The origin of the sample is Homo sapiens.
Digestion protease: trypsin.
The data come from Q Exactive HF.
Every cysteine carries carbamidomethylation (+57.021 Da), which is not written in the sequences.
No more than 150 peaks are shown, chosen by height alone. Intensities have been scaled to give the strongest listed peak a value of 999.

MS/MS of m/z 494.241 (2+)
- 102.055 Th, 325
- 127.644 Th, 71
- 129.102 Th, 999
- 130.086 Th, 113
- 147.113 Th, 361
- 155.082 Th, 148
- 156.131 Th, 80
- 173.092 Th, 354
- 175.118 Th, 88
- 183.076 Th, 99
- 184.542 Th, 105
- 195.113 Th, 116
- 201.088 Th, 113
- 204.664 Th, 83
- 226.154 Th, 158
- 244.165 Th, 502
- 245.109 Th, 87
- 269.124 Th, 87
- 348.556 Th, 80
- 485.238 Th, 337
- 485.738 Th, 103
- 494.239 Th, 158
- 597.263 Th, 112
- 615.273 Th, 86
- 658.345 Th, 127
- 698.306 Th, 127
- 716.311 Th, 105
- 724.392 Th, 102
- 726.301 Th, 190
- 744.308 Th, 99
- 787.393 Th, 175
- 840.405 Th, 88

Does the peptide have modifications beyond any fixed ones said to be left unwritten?
No, none to report.

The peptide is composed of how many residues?
Residue count: 8.

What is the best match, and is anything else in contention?
EAEEREPK
Confidence in the match: near certain

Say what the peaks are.
| m/z | ion |
|---|---|
| 102.055 | a1 |
| 129.102 | y1-H2O |
| 130.086 | y1-NH3 |
| 147.113 | y1 |
| 173.092 | a2 |
| 183.076 | b2-H2O |
| 201.088 | b2 |
| 226.154 | y2-H2O |
| 244.165 | y2 |
| 485.238 | precursor-H2O++ |
| 485.738 | precursor-H2O++ isotope |
| 494.239 | precursor++ |
| 597.263 | b5-H2O |
| 615.273 | b5 |
| 658.345 | y5 |
| 726.301 | b6-H2O |
| 744.308 | b6 |
| 787.393 | y6 |
| 840.405 | y7-H2O |

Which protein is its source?
Golgi apparatus protein 1 (GLG1, Q92896), residues 277 to 284.

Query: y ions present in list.
y1, y2, y5 and y6.